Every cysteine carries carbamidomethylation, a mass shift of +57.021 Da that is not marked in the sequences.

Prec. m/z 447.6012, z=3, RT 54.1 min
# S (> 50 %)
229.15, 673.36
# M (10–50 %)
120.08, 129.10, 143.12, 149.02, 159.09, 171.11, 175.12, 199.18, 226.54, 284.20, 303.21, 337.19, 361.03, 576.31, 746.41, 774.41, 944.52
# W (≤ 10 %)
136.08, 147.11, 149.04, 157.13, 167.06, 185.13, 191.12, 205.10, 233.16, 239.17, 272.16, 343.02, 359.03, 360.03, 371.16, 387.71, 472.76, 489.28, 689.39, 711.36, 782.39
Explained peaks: y6 at 673.36, a2 at 143.12, b2 at 171.11, y2 at 303.21, y5 at 576.31, y6++ at 337.19, b3 at 284.20, y9 at 944.52, y1 at 175.12, y7 at 774.41, y7++ at 387.71, internal GLT at 272.16, internal PGTD at 371.16, y9++ at 472.76
Interpretation: GLIIGLTPGTDKR
Certainty: 99%
Alternative assignments: n/a
Elemental formula: C59H105N17O18; Theoretical neutral mass: 1339.7823 Da; Precursor error: -0.4 ppm; Matched intensity: 43%; Protein: ATP:glycerol 3-phosphotransferase (Ferpe_0208, H9UA16); Protein positions: 349-361; Protein's organism: Fervidobacterium pennivorans; Observed mass: 1339.782 Da; Order not fixed by the main ion series: G1-L2, G5-L6, G9-D11

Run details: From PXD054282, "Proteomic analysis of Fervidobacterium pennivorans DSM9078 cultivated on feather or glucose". Sample organism: Fervidobacterium pennivorans DSM 9078. Sample conditions: strain: DSM 9078; genome: CP003260. Digestion protease: trypsin. Note that the instrument was Orbitrap Exploris 480.